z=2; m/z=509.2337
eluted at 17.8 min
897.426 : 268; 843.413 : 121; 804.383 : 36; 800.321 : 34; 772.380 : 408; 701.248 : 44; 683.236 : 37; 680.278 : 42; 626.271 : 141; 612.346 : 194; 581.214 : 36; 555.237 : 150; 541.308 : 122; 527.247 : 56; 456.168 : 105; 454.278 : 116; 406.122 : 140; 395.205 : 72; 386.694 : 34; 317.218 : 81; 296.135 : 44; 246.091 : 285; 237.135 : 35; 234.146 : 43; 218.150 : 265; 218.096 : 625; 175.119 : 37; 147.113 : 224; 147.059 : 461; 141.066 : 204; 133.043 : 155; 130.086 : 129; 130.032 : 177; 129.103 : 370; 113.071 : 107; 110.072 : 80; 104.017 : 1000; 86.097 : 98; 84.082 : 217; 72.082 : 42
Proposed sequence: C[+71.0371]AC[+57.0215]ASHVAK
Confidence: very likely
Monoisotopic mass: 1016.4532 Da | Mass error: -0.3 ppm | Matched intensity: 65% | Organism: Mus musculus | Residues the ladder does not order: none
Fragment matches:
897.426 : 268 unknown; 843.413 : 121 y8+; 804.383 : 36 unknown; 800.321 : 34 b7+; 772.380 : 408 y7+; 701.248 : 44 b6+; 683.236 : 37 b6-H2O+; 680.278 : 42 unknown; 626.271 : 141 unknown; 612.346 : 194 y6+; 581.214 : 36 unknown; 555.237 : 150 unknown; 541.308 : 122 y5+; 527.247 : 56 unknown; 456.168 : 105 internal-C[+57.0215]ASH; 454.278 : 116 y4+; 406.122 : 140 b3+; 395.205 : 72 internal-ASHV; 386.694 : 34 y7++; 317.218 : 81 y3+; 296.135 : 44 internal-ASH; 246.091 : 285 b2+; 237.135 : 35 internal-HV; 234.146 : 43 unknown; 218.150 : 265 y2+; 218.096 : 625 a2+; 175.119 : 37 unknown; 147.113 : 224 y1+; 147.059 : 461 a1+; 141.066 : 204 unknown; 133.043 : 155 imm. C(cam); 130.086 : 129 y1-NH3+; 130.032 : 177 unknown; 129.103 : 370 y1-H2O+; 113.071 : 107 unknown; 110.072 : 80 imm. H; 104.017 : 1000 unknown; 86.097 : 98 unknown; 84.082 : 217 imm. K-NH3; 72.082 : 42 imm. V

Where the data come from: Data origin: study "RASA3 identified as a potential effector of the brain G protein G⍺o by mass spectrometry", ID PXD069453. Source organism: Mus musculus. The study asks whether activated Gαo directly binds effector proteins in the brain. Gαo complexes were immunopurified from mouse brain lysates pretreated with GDP or GTPγS, with control IgG immunoprecipitations as negative controls, in triplicate, and analysed by LC-MS/MS to find proteins enriched with active Gαo. Conditions of this sample: material: whole brain lysate immunoprecipitate; treatment: anti-Gαo IP, GTPγS; dose: 100 µM nucleotide; extract: gel plug in-gel tryptic digest. Proteolysis was carried out with trypsin. Which instrument? Q Exactive Plus.